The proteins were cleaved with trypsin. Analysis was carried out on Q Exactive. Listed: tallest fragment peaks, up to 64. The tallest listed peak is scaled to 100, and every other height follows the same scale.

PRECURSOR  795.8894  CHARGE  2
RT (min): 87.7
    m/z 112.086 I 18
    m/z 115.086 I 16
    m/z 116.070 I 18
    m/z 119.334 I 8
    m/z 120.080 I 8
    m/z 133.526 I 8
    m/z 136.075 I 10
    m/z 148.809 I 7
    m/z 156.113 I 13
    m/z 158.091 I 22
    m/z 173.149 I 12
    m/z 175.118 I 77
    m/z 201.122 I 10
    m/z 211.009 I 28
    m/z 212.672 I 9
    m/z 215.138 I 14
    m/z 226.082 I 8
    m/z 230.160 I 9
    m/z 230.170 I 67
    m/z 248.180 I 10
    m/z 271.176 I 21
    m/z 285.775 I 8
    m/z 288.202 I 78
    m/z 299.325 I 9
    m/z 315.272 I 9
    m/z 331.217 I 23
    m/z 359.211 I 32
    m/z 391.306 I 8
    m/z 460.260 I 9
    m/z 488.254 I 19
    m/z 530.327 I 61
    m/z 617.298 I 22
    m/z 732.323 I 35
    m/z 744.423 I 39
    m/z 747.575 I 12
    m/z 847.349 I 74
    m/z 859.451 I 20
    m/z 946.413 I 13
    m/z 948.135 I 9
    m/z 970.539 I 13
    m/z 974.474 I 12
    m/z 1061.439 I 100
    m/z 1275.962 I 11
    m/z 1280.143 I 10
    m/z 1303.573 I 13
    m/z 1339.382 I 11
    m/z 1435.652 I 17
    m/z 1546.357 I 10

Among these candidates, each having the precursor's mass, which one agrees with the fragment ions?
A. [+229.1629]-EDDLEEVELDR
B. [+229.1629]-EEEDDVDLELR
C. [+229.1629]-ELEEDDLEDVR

It is B, [+229.1629]-EEEDDVDLELR.

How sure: very strong, 99%
Fragment matches: R-NH3 immonium 112.086; y1-NH3 158.091; y1 175.118; whole tag 230.170; y2-NH3 271.176; y2 288.202; a1 331.217; b1 359.211; a2 460.260; b2 488.254; y4 530.327; b3 617.298; b4 732.323; y6 744.423; b5 847.349; y7 859.451; b6 946.413; y8 974.474; b7 1061.439; b9 1303.573